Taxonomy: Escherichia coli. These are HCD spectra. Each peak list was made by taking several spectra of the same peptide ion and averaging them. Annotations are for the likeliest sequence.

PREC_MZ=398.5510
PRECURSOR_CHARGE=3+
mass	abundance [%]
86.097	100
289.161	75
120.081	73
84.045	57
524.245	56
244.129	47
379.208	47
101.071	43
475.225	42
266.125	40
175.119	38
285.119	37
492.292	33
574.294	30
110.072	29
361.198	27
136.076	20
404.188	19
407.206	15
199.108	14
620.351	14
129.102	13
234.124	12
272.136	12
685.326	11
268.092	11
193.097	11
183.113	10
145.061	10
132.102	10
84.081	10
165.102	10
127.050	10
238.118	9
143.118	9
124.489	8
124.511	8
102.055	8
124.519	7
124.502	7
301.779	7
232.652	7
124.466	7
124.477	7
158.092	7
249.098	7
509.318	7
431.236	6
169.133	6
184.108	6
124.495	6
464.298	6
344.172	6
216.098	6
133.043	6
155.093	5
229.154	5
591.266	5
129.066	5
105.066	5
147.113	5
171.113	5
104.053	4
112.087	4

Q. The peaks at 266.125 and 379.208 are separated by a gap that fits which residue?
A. Delta = 113.083; match: leucine or isoleucine (L/I) (residue mass 113.084).

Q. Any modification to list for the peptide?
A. No modification to report.

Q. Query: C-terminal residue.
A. R = arginine.

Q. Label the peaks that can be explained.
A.
m/z 84.045: Imm-Q-17
m/z 86.097: Imm-L/I
m/z 101.071: Imm-Q
m/z 110.072: Imm-H
m/z 112.087: Imm-R-17
m/z 143.118: int. VA-28
m/z 158.092: y1-17
m/z 171.113: int. VA
m/z 175.119: y1
m/z 238.118: y4^2
m/z 249.098: b2-17
m/z 266.125: b2
m/z 272.136: y2-17
m/z 289.161: y2
m/z 361.198: b3-18
m/z 379.208: b3
m/z 404.188: y3
m/z 464.298: a4
m/z 475.225: y4
m/z 492.292: b4
m/z 574.294: y5
m/z 620.351: b5
m/z 685.326: y6-17

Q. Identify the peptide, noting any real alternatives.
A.
- HQLIQVADNR	0.99